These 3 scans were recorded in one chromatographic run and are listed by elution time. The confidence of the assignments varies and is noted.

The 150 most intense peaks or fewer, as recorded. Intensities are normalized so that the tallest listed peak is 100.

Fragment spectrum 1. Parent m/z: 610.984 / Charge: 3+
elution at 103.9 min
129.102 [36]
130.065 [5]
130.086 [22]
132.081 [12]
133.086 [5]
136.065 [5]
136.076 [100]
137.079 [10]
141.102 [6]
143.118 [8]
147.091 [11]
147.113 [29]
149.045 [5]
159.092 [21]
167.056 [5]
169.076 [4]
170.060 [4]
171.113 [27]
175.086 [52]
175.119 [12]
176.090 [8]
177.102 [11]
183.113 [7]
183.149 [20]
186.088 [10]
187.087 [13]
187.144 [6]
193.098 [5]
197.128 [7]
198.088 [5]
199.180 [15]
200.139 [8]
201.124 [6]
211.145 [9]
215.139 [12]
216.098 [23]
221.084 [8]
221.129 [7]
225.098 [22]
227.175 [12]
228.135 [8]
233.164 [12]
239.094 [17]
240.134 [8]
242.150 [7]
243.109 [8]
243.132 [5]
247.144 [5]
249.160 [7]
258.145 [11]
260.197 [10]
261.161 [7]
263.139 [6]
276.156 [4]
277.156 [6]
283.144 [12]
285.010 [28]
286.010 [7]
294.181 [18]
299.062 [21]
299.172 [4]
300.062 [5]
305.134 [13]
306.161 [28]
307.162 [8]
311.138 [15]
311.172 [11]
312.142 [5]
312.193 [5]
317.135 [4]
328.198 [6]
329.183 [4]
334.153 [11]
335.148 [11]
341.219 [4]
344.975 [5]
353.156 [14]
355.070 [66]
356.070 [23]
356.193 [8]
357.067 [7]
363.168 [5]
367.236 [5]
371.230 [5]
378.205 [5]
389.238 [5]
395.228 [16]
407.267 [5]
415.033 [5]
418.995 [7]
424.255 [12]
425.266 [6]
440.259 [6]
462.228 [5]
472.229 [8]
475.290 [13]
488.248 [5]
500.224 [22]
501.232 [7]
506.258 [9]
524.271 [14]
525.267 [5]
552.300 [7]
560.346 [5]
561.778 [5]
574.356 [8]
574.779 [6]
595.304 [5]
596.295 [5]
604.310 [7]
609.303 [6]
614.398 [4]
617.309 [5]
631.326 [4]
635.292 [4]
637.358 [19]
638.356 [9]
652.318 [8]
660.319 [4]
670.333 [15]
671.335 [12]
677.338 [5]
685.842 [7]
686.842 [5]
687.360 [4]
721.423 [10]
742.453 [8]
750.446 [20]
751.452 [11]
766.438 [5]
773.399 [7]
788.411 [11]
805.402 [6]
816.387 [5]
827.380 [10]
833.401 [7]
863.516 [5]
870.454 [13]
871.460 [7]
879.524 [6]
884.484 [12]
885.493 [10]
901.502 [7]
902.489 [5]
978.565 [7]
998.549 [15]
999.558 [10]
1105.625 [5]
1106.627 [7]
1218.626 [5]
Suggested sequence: no peptide assigned

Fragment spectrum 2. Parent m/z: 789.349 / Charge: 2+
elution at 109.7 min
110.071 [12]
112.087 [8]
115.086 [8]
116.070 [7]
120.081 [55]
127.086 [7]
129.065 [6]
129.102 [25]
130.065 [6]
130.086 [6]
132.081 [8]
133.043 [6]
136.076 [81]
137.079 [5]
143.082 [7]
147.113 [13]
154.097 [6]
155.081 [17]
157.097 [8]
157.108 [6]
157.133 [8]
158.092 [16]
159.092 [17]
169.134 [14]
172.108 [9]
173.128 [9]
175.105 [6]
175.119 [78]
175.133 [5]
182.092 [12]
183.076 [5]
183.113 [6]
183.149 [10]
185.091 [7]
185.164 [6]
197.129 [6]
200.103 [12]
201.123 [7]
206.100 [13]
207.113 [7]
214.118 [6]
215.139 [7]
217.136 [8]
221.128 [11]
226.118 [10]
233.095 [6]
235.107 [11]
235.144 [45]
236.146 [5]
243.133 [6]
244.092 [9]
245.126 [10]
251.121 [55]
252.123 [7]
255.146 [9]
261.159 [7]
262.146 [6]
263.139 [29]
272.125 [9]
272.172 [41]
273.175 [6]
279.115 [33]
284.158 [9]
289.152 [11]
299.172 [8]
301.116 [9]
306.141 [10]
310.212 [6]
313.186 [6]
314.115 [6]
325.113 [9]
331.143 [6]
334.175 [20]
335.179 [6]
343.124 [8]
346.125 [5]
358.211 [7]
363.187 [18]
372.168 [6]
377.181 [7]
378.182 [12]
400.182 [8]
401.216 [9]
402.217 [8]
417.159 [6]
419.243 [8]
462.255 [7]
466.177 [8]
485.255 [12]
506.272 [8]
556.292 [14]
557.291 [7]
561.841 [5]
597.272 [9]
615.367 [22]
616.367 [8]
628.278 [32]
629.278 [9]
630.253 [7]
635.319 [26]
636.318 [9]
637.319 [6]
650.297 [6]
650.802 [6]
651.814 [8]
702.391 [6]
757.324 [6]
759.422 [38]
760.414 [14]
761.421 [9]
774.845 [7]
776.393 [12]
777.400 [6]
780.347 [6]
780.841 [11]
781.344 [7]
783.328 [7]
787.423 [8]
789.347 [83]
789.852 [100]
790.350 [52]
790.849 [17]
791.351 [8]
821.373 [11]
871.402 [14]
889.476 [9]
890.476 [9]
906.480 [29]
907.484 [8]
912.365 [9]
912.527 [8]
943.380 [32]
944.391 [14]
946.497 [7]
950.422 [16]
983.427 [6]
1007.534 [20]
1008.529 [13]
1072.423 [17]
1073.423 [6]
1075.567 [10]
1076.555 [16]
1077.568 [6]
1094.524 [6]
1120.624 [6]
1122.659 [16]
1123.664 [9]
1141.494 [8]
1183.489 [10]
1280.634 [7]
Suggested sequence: MFVLDEADEMLSR, carrying a sodium ion in place of a proton (+21.982 Da) at an undetermined site, 0.90
Interpreted peaks: 175.119 (y_1 +R), 262.146 (y_2 +S), 506.272 (y_4 +ML), 635.319 (y_5 +E), 821.373 (y_7 +AD), 950.422 (y_8 +E), 650.297 (y_11++ +VLD(na)), 279.115 (b_2 +MF), 378.182 (b_3 +V), 628.278 (b_5 +LD(na)), 757.324 (b_6 +E), 943.380 (b_8 +AD), 1072.423 (b_9 +E), 157.108 (y_1-H2O), 158.092 (y_1-NH3), 245.126 (y_2-NH3), 358.211 (y_3-NH3), 1183.489 (y_10-NH3), 251.121 (a_2), 780.347 (precursor-H2O++), 780.841 (precursor-NH3++), 789.347 (precursor++), 112.087 (Imm-R-NH3), 120.081 (Imm-F), 252.123 (a_2 iso1), 629.278 (b_5 iso1), 636.318 (y_5 iso1), 637.319 (y_5 iso2), 650.802 (y_11++ iso1), 781.344 (precursor-NH3++ iso1), 789.852 (precursor++ iso1), 790.350 (precursor++ iso2), 790.849 (precursor++ iso3), 944.391 (b_8 iso1), 1073.423 (b_9 iso1)

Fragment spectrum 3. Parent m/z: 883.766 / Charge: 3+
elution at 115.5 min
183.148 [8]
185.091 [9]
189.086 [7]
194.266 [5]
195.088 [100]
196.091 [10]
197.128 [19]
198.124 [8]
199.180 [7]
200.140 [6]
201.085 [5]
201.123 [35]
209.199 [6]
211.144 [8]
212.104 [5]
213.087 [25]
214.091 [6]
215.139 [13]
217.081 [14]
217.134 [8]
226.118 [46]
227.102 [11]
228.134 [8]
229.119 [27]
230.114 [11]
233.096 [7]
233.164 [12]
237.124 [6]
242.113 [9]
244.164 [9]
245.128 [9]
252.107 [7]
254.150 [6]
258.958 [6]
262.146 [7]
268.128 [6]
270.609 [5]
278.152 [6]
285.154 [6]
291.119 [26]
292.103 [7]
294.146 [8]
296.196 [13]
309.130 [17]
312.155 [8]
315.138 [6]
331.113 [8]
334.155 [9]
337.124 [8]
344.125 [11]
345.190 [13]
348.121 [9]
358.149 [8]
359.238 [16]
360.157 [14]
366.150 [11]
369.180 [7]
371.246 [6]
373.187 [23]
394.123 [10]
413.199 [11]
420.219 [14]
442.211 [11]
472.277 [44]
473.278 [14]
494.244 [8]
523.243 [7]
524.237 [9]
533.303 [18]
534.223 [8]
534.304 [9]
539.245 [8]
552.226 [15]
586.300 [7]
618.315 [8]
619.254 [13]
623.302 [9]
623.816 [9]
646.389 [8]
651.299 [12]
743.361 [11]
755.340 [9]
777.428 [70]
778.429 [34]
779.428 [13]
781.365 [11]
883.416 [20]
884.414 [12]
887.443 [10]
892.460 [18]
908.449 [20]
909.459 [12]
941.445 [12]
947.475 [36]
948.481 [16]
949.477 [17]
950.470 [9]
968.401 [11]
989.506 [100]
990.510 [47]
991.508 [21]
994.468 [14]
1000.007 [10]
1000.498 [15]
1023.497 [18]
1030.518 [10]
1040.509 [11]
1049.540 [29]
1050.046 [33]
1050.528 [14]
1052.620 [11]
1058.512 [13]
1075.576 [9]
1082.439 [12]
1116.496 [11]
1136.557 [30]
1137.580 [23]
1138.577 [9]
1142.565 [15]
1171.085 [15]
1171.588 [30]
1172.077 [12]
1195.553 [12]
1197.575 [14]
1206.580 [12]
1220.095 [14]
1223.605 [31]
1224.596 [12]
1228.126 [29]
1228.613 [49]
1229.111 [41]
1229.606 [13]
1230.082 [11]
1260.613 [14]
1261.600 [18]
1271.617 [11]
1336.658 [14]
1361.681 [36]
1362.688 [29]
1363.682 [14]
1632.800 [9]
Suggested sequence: no reliable match

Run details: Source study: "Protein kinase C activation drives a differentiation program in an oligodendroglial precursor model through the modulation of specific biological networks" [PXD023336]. Organism: Homo sapiens. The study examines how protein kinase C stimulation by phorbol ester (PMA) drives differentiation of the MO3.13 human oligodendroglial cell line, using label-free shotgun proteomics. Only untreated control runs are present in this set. Sample details: strain: MO3.13 oligodendroglial cell line; material: cells; treatment: untreated control; medium: DMEM high glucose with 10% FBS. Peptides were produced with trypsin as the protease. Tandem mass spectra were obtained on Q Exactive by means of HCD fragmentation.